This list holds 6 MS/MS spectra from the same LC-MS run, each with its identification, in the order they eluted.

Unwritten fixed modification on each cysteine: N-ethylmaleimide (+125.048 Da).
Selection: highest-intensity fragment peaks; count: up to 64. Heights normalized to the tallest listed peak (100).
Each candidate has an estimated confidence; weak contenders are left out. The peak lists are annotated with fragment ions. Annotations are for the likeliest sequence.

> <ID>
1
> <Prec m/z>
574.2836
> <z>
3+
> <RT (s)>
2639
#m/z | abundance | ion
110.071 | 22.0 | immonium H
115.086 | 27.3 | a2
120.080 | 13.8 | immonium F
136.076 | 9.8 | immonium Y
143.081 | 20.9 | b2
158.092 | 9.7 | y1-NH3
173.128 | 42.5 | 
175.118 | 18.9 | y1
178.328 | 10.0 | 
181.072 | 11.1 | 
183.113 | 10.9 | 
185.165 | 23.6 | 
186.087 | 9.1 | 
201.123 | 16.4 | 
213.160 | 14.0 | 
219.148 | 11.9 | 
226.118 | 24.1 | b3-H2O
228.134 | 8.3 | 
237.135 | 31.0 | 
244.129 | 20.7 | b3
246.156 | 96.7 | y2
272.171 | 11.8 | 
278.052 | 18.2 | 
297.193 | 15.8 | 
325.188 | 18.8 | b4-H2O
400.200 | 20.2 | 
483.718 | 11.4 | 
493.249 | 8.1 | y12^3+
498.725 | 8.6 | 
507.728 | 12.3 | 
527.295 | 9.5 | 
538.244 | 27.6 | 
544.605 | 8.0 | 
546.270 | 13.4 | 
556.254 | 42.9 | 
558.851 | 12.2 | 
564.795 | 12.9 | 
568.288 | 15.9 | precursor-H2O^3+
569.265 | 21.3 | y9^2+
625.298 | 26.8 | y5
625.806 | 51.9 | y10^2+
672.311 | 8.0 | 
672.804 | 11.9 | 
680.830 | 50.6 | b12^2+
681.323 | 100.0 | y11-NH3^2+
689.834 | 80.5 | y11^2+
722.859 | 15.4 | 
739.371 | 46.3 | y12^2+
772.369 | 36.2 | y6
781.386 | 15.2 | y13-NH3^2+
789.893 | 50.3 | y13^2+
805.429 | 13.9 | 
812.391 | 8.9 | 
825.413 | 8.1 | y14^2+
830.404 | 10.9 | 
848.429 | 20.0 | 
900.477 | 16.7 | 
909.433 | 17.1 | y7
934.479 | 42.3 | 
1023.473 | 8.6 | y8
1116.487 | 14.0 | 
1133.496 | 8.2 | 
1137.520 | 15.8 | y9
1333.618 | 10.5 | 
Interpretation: AATVQLNNHFYTDAR
Conf.: almost certain, 99%

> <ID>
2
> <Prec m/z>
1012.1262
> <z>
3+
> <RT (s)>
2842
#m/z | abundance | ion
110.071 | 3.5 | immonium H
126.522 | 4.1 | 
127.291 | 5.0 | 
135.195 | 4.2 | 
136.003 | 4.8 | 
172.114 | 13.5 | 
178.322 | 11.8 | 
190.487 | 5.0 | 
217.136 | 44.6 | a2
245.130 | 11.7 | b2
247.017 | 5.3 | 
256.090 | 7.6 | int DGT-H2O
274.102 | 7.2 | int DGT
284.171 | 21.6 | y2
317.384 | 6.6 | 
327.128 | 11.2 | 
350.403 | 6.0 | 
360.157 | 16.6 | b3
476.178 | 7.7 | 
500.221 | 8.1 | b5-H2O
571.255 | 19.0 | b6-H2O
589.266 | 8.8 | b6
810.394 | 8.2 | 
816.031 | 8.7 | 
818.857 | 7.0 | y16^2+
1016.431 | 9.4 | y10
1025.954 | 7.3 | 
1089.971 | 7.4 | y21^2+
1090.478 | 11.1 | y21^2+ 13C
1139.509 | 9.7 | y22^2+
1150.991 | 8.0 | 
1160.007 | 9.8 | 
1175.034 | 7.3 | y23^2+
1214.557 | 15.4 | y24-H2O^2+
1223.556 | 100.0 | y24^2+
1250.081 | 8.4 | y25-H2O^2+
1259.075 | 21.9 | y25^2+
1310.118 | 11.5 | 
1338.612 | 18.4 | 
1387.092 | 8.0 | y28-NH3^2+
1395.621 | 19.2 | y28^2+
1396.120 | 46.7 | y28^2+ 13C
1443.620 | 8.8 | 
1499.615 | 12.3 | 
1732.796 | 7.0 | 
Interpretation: MLDGTAPAVEEGQVHGPSIESSAGGEEDHK
Conf.: highly likely, 90%

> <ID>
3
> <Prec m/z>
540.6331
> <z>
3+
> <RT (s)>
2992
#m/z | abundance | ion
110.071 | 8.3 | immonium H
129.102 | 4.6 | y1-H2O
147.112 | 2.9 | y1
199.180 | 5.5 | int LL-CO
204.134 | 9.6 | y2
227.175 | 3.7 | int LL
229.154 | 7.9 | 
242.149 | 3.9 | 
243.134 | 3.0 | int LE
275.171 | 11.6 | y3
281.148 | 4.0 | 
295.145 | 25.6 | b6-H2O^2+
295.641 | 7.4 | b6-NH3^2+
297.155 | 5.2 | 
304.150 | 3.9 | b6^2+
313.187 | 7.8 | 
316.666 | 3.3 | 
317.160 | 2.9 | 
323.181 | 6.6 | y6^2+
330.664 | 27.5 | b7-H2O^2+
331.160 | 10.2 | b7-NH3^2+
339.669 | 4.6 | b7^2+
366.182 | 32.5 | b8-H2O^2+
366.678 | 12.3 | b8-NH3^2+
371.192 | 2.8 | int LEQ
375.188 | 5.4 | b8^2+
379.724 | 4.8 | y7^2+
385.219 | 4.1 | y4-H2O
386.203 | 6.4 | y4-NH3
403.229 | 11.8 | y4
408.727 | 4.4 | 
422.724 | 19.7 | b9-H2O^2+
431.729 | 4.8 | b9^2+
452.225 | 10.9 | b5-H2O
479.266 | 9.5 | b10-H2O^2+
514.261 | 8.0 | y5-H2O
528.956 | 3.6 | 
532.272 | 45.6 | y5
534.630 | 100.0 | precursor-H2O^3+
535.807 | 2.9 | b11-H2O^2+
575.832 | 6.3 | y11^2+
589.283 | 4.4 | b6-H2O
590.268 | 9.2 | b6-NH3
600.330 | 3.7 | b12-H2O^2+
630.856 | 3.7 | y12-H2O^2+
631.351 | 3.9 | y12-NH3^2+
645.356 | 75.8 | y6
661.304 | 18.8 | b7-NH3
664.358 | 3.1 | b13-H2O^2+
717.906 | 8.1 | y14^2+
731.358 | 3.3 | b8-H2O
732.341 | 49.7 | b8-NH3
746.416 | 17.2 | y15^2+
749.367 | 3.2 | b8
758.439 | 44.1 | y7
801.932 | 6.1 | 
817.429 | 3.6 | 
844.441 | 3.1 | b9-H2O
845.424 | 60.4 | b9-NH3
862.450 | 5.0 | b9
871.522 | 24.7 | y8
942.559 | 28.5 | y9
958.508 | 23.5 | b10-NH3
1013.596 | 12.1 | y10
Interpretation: QGGVQHAALLLEQAGK
Conf.: almost certain, 99%

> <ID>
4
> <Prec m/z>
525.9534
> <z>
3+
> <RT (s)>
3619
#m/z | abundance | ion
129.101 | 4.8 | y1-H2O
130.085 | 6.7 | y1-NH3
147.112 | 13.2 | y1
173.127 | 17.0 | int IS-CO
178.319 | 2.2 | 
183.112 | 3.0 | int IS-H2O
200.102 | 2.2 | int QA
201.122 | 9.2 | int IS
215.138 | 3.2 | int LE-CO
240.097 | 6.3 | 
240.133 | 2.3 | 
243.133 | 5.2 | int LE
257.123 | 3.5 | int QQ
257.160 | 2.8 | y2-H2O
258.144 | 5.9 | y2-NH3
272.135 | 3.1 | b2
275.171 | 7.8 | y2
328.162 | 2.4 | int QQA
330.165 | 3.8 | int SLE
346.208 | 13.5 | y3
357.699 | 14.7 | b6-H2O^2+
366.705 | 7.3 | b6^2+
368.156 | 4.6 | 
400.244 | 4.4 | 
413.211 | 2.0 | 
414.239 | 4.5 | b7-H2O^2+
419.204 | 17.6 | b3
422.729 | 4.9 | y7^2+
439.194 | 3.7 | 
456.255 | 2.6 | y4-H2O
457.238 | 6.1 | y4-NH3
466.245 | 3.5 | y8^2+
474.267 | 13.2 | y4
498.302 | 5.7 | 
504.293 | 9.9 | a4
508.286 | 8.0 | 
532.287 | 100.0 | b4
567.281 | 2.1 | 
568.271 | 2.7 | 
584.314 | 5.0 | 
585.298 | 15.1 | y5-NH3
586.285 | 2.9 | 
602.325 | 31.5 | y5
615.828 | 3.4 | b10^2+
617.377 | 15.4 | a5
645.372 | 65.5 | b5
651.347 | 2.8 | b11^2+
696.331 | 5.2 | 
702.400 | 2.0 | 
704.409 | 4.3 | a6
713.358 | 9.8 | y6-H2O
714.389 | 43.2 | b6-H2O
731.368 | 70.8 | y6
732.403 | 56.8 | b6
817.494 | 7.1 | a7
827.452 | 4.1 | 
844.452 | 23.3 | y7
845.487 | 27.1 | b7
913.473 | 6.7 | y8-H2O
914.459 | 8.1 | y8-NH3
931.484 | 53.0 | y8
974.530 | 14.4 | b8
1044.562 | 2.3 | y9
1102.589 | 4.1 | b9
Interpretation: RDFLISLEQQAQK
Conf.: almost certain, 99%

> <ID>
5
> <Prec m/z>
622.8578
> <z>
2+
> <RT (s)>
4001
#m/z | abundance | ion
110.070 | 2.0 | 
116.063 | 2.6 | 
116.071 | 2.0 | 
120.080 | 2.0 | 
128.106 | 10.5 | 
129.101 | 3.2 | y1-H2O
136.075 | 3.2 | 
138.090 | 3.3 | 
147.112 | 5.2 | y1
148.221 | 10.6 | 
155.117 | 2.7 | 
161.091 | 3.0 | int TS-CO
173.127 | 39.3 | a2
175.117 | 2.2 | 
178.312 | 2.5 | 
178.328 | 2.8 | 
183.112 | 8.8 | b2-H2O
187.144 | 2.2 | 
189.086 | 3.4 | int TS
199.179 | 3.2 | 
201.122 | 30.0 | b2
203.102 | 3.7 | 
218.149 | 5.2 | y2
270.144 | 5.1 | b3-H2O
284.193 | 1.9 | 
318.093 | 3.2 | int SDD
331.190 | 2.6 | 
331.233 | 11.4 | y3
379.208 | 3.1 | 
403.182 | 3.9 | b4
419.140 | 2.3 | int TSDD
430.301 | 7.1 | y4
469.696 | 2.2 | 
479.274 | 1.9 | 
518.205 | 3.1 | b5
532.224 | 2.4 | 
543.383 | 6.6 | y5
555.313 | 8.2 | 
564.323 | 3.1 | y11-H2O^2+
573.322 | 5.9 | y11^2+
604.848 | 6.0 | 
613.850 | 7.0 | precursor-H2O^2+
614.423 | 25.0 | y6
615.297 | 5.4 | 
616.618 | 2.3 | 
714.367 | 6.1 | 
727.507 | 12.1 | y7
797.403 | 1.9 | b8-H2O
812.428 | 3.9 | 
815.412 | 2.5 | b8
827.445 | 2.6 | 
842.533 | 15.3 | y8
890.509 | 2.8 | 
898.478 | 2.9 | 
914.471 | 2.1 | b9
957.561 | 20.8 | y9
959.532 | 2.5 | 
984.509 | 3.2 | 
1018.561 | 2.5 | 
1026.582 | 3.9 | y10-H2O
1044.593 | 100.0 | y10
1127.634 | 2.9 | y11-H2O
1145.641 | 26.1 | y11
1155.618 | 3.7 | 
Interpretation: VTSDDIALVLAK
Conf.: almost certain, 99%

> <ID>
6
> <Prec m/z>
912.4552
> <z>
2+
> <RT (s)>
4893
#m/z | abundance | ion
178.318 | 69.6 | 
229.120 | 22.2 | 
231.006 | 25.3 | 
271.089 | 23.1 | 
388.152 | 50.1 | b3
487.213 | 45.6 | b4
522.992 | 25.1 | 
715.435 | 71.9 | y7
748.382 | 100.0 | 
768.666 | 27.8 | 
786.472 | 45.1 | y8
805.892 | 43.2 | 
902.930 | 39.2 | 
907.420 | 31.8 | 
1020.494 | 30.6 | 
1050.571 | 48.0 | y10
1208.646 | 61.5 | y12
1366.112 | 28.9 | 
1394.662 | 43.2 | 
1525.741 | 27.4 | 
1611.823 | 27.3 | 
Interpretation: (pyro)-QFEVEGTTYAPTGSLLK
Conf.: highly likely, 90%

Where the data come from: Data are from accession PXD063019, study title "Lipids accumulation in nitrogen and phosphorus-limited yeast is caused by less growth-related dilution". Species listed for the study: Yarrowia lipolytica and Rhodotorula toruloides. Enzymatic digestion was performed using trypsin. Fragmentation was done with HCD.